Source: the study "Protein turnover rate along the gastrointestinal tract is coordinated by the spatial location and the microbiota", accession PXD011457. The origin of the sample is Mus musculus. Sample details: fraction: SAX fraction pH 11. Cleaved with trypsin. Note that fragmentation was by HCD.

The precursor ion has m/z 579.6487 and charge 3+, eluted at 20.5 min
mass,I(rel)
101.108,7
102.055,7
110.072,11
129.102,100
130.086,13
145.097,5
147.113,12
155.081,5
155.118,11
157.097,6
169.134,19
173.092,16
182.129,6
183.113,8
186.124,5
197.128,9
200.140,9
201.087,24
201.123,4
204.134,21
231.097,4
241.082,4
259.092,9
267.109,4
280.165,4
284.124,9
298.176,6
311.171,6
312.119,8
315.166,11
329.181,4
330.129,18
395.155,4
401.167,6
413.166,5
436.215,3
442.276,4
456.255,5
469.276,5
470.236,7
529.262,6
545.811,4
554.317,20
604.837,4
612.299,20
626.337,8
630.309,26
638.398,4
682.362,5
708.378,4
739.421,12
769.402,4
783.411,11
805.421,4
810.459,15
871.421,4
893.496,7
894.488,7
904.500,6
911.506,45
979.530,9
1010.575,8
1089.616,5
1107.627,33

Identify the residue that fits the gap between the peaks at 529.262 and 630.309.
The gap amounts to 101.047; the matching residue is threonine (T) at residue mass 101.048.

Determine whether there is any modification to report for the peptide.
The answer is no.

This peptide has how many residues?
Residues: 16.

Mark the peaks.
129.102: y1-18; 911.506: y8; 1107.627: y10; 630.309: b6; 201.087: int(AE); 204.134: y2; 612.299: b6-18; 554.317: y10(2+); 169.134: int(PV-28); 330.129: int(AEE); 173.092: int(AT); 810.459: y7; 130.086: y1-17; 739.421: y6; 147.113: y1; 110.072: H immonium; 315.166: y3-18; 197.128: int(PV); 200.140: b2; 259.092: int(EE); 626.337: y5; 312.119: int(AEE-18); 183.113: b2-17; 1010.575: y9; 101.108: a1; 470.236: y4; 102.055: E immonium; 893.496: y8-18; 894.488: y8-17; 298.176: int(TPV); 529.262: b5; 182.129: b2-18; 401.167: int(AEEA); 311.171: b3-18; 456.255: y8(2+); 186.124: y2-18; 155.081: int(AT-18); 145.097: int(AT-28); 1089.616: y10-18; 280.165: int(TPV-18); 201.123: int(VT); 267.109: int(HE); 604.837: y11(2+); 231.097: int(EE-28); 638.398: int(PVTALR); 241.082: int(EE-18); 769.402: y14(2+); 329.181: b3; 442.276: int(TALR)

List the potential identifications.
KAEEATPVTALRHEGK
Probability: 0.99
Lower-ranked matches: n/a

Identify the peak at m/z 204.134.
Peak at m/z 204.134, assigned y2: the last 2 residues (GK), charge 1+.

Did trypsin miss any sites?
2 left uncut: after K1 and R12.

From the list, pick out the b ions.
b2, b3, b5 and b6.